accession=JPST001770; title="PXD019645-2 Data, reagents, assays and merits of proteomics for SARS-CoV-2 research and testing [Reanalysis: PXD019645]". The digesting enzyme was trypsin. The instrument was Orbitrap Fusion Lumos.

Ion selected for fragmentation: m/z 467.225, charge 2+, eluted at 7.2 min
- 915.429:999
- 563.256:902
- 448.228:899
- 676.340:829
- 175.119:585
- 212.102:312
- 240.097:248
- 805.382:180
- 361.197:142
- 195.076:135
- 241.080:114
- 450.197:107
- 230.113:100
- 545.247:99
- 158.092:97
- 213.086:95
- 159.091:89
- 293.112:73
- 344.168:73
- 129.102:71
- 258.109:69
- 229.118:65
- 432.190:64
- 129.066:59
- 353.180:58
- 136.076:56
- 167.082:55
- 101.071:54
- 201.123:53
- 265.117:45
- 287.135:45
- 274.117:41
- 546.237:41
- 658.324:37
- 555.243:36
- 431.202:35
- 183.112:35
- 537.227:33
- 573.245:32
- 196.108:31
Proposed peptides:
  QELDSWR - 99%
Share of listed intensity explained: 68%; Cleavages seen: 6 of 6; Precursor neutral mass: 932.435 Da; Order not shown by the fragments: none
Fragment ions:
563.26 → y4
448.23 → y3
676.34 → y5
175.12 → y1
240.10 → b2-18
805.38 → y6
361.20 → y2
241.08 → b2-17
230.11 → a2
545.25 → y4-18
158.09 → y1-17
159.09 → immonium W
344.17 → y2-17
258.11 → b2
229.12 → internal-LD
353.18 → b3-18
101.07 → a1
201.12 → internal-LD-28
274.12 → internal-SW
658.32 → y5-18
555.24 → b5-18
431.20 → y3-17
573.25 → b5